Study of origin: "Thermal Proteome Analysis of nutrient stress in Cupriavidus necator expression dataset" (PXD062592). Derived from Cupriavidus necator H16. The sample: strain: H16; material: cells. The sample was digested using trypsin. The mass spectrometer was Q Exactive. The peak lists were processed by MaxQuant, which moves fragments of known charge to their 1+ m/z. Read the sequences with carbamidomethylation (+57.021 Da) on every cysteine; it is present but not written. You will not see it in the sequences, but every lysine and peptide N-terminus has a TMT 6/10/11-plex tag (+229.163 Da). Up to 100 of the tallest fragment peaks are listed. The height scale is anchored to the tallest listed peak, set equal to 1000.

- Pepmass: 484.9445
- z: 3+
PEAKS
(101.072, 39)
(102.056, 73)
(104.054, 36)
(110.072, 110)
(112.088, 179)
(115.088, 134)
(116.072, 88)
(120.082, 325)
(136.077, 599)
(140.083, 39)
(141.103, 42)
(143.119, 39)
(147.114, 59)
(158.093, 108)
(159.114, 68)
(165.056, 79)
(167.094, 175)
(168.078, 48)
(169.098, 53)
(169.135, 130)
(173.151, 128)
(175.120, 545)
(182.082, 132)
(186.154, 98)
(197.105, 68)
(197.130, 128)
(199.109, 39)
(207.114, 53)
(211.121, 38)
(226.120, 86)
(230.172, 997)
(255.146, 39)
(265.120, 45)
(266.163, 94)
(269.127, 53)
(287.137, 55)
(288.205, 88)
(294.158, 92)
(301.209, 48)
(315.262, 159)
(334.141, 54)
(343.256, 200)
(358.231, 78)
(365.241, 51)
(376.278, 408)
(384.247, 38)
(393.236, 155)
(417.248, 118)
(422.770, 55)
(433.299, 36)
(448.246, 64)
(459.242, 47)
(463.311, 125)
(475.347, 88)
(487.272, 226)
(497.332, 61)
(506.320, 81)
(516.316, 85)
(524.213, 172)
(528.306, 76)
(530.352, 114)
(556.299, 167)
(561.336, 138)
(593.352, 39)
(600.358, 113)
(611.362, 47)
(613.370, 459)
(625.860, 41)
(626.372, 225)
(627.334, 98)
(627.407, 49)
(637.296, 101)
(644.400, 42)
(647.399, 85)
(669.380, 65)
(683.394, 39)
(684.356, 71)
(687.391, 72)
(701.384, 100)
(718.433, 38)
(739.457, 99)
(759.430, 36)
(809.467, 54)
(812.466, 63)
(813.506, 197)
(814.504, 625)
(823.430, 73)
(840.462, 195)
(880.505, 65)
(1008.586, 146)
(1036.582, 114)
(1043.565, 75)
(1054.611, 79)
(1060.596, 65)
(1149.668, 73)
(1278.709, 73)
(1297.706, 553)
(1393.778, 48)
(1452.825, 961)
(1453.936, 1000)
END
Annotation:
102.056 → imm(E)
112.088 → imm(R-NH3)
136.077 → imm(Y)
158.093 → y1-NH3
175.120 → y1
230.172 → tag ion
287.137 → y2-NH3
365.241 → a1
393.236 → b1
417.248 → y3
516.316 → y4
528.306 → a2
556.299 → b2
613.370 → y5
627.334 → b3
684.356 → b4
809.467 → y7-NH3
812.466 → a5
823.430 → b5-NH3
840.462 → b5
880.505 → y8-NH3
1008.586 → a7
1036.582 → b7
1043.565 → y9-NH3
1060.596 → y9
1149.668 → b8
1278.709 → b9
1452.825 → prec
Best hit: YYAGRPVIER (confidence 99%)
Backbone bonds with an ion: 9 of 9
Source protein: Small ribosomal subunit protein uS8 (rpsH, Q0K633)
Species: Cupriavidus necator